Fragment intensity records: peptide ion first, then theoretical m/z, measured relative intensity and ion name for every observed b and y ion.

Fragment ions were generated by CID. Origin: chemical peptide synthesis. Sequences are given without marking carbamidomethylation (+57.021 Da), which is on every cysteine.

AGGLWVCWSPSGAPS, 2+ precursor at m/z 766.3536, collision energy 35
274.140 8 y3
299.171 16 b4
331.161 6 y4
418.193 10 y5
485.251 91 b5
515.246 195 y6
584.319 540 b6
602.278 539 y7
744.350 201 b7
788.357 98 y8
930.429 476 b8
948.388 728 y9
1017.461 250 b9
1047.456 147 y10
1114.514 5 b10
1201.546 32 b11
1233.536 35 y11
1258.567 22 b12
1329.604 999 b13
1346.620 3 y12
1403.641 2 y13

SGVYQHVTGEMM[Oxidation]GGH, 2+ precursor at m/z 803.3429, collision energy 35
244.129 7 b3
270.120 17 y3
386.193 1 b7^2+
407.193 15 b4
417.155 18 y4
418.157 3 y8^2+
436.717 1 b8^2+
465.227 1 b9^2+
467.691 5 y9^2+
535.251 23 b5
536.221 31 y10^2+
548.196 62 y5
595.269 19 b11^2+
600.250 9 y11^2+
672.310 109 b6
677.238 17 y6
681.782 92 y12^2+
697.297 3 b13^2+
725.808 18 b14^2+
731.316 28 y13^2+
734.260 135 y7
759.827 16 y14^2+
771.378 999 b7
835.307 221 y8
872.426 93 b8
929.448 20 b9
934.376 120 y9
1058.490 80 b10
1071.435 181 y10
1189.531 43 b11
1199.493 12 y11
1336.566 33 b12
1362.557 8 y12
1393.588 9 b13
1450.609 115 b14
1461.625 1 y13
1518.646 1 y14

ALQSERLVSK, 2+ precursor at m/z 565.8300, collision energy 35
185.128 68 b2
234.145 421 y2
313.187 57 b3
333.213 73 y3
343.185 27 b6^2+
366.224 8 y6^2+
399.727 47 b7^2+
400.219 47 b4
409.740 24 y7^2+
446.297 60 y4
449.261 21 b8^2+
473.769 698 y8^2+
492.777 32 b9^2+
529.262 28 b5
530.311 318 y9^2+
602.398 252 y5
685.363 131 b6
731.441 114 y6
798.447 202 b7
818.473 579 y7
897.515 999 b8
946.532 278 y8
984.547 297 b9
1059.616 3 y9

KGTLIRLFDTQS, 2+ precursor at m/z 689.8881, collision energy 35
234.108 37 y2
287.171 13 b3
335.156 87 y3
335.224 87 b6^2+
391.766 4 b7^2+
400.255 34 b4
450.183 28 y4
465.300 39 b8^2+
490.264 6 y8^2+
513.340 100 b5
522.814 235 b9^2+
546.806 13 y9^2+
573.338 166 b10^2+
597.251 55 y5
597.330 55 y10^2+
625.841 12 y11^2+
637.367 999 b11^2+
669.441 151 b6
710.336 23 y6
782.525 130 b7
866.437 233 y7
929.593 333 b8
979.521 180 y8
1044.620 634 b9
1092.605 88 y9
1145.668 175 b10
1193.652 86 y10
1250.674 407 y11
1273.726 5 b11

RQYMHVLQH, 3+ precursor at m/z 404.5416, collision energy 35
143.087 10 b2^2+
156.077 639 y1
199.113 22 y3^2+
284.135 49 y2
285.167 59 b2
290.139 19 b4^2+
317.177 154 y5^2+
358.668 999 b5^2+
397.219 302 y3
408.203 186 b6^2+
448.230 192 b3
464.229 29 y7^2+
464.745 266 b7^2+
496.288 373 y4
528.774 887 b8^2+
579.271 457 b4
633.347 92 y5
716.330 161 b5
764.387 2 y6
815.398 29 b6
927.451 4 y7
928.482 27 b7